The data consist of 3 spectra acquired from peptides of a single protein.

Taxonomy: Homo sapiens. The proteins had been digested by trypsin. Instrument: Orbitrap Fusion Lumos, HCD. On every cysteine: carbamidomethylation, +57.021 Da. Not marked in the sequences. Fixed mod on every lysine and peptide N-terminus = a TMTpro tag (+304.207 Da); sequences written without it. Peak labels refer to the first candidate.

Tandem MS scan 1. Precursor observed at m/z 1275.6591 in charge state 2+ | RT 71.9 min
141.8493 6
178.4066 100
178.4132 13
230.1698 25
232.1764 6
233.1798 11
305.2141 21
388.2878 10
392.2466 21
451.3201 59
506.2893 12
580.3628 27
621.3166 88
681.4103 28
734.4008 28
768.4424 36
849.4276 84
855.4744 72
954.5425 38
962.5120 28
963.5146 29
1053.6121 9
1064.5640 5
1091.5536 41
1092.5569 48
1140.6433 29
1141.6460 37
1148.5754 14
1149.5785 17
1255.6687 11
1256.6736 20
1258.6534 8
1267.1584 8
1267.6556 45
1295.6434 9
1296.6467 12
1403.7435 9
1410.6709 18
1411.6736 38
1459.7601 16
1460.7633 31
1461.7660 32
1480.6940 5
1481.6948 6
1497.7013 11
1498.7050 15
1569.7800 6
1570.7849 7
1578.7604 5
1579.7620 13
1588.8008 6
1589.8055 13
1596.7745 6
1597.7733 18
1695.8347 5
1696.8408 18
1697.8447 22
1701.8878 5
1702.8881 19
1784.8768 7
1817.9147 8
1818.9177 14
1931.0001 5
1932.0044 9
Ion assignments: 451.3201 y1, 580.3628 y2, 681.4103 y3, 768.4424 y4, 855.4744 y5, 954.5425 y6, 1053.6121 y7, 1140.6433 y8, 1255.6687 y9, 1459.7601 y11, 1588.8008 y12, 1701.8878 y13, 392.2466 b1, 506.2893 b2, 621.3166 b3, 734.4008 b4, 849.4276 b5, 962.5120 b6, 1091.5536 b7, 1148.5754 b8, 1295.6434 b9, 1410.6709 b10, 1497.7013 b11, 1596.7745 b12, 1695.8347 b13, 1570.7849 y12-H2O, 1578.7604 b12-H2O, 1267.6556 a9, 305.2141 intact tag, 963.5146 b6 iso1, 1092.5569 b7 iso1, 1141.6460 y8 iso1, 1149.5785 b8 iso1, 1296.6467 b9 iso1, 1498.7050 b11 iso1
Putative peptide: SNDIDLEGFDSVVSSTEK
How sure: high
Alternatives: none close

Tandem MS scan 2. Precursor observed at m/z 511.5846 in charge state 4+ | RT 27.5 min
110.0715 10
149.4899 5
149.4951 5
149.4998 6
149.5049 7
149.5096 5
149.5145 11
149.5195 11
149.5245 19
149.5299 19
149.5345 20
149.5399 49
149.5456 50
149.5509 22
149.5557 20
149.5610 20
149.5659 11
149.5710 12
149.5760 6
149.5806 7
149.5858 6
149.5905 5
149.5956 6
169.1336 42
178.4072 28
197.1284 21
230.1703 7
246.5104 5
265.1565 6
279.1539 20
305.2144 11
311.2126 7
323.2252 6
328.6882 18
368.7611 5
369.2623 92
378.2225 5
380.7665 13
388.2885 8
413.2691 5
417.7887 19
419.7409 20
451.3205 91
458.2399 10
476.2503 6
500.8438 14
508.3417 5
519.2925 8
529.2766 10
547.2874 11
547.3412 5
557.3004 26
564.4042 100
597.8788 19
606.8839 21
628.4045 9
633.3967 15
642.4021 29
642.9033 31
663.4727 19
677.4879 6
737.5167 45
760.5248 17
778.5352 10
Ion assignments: 451.3205 y1, 564.4042 y2, 663.4727 y3, 760.5248 y4, 380.7665 y4++, 737.5167 b1, 369.2623 b1++, 417.7887 b2++, 606.8839 b6++, 642.4021 b7++, 597.8788 b6-H2O++, 633.3967 b7-H2O++, 169.1336 internal PV-CO, 197.1284 internal PV, 476.2503 internal PPPPS, 547.2874 internal PPPPSA, 305.2144 intact tag, 642.9033 b7++ iso1
Putative peptide: KPPPPSAPVIK
How sure: high
Alternatives: none close

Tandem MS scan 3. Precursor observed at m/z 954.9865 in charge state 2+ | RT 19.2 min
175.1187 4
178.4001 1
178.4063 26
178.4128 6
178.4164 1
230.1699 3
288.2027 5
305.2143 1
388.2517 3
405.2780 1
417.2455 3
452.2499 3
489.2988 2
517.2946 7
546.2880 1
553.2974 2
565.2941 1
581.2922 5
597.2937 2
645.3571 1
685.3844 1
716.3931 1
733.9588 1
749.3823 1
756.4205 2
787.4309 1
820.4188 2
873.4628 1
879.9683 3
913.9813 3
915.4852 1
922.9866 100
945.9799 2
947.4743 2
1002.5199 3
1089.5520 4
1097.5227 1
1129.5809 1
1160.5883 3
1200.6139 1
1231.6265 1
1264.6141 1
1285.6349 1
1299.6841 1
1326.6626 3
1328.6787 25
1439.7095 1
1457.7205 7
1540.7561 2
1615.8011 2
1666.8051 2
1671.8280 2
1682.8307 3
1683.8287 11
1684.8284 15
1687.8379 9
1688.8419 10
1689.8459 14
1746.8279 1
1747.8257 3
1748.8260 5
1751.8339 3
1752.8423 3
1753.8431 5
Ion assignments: 175.1187 y1, 288.2027 y2, 417.2455 y3, 546.2880 y4, 645.3571 y5, 716.3931 y6, 787.4309 y7, 915.4852 y8, 1002.5199 y9, 1089.5520 y10, 1160.5883 y11, 1231.6265 y12, 1328.6787 y13, 1457.7205 y14, 452.2499 b1, 581.2922 b2, 749.3823 b4, 820.4188 b5, 1264.6141 b10, 1439.7095 y14-H2O, 517.2946 b2-CH4SO, 685.3844 b4-CH4SO, 756.4205 b5-CH4SO, 1129.5809 b9-CH4SO, 1200.6139 b10-CH4SO, 1299.6841 b11-CH4SO, 553.2974 a2, 922.9866 precursor-CH4SO++, 945.9799 precursor-H2O++, 305.2143 intact tag
Putative peptide: M[Oxidation]EPAASSQAAVEELR
How sure: high
Alternatives: none close

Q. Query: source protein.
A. SH3 domain-containing kinase-binding protein 1 (SH3KBP1, Q96B97).

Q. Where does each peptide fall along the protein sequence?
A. KPPPPSAPVIK (339-349), SNDIDLEGFDSVVSSTEK (458-475), MEPAASSQAAVEELR (599-613).

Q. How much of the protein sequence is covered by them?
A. covered=44; length=665 residues; coverage=7%